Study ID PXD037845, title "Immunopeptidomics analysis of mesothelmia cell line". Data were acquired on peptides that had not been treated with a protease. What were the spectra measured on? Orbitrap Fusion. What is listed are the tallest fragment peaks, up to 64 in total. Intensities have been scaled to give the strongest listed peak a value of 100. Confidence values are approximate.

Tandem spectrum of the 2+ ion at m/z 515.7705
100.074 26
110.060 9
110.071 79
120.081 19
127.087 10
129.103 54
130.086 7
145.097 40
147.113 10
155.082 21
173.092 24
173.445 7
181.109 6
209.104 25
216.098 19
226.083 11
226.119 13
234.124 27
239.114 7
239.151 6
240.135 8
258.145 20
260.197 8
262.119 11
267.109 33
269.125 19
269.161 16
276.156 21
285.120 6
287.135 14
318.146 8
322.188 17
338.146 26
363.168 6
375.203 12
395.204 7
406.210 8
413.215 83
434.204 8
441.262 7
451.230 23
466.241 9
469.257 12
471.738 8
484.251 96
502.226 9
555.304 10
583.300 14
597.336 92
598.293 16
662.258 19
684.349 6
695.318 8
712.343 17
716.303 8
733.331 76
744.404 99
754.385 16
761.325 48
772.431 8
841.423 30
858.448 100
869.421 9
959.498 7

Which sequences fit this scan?
ATNFLAHEK, almost certain, 99%

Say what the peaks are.
y1 (147.113) | y2 (276.156) | y3 (413.215) | y4 (484.251) | y5 (597.336) | y6 (744.404) | y7 (858.448) | y8 (959.498) | b2 (173.092) | b3 (287.135) | b4 (434.204) | y1-H2O (129.103) | y1-NH3 (130.086) | y2-H2O (258.145) | y3-H2O (395.204) | y4-H2O (466.241) | y7-NH3 (841.423) | y8-NH3++ (471.738) | b2-H2O (155.082) | b3-H2O (269.125) | a2 (145.097) | a4 (406.210) | internal-AH-CO (181.109) | internal-AH (209.104) | internal-TN (216.098) | internal-NF-CO (234.124) | internal-HE-CO (239.114) | internal-NF (262.119) | internal-HE (267.109) | internal-LAH (322.188) | internal-AHE (338.146) | internal-TNF (363.168) | internal-NFL (375.203) | internal-LAHE (451.230) | internal-FLAH (469.257) | H immonium (110.071) | F immonium (120.081)

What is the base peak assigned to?
The m/z 858.448 peak is y7, meaning the last 7 residues (NFLAHEK), charge 1+.

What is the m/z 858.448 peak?
That's y7 at m/z 858.448, in other words the last 7 residues (NFLAHEK), charge 1+.

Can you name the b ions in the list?
b2, b3 and b4.

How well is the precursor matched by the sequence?
Theoretical m/z 515.7694; mass error +2.0 ppm.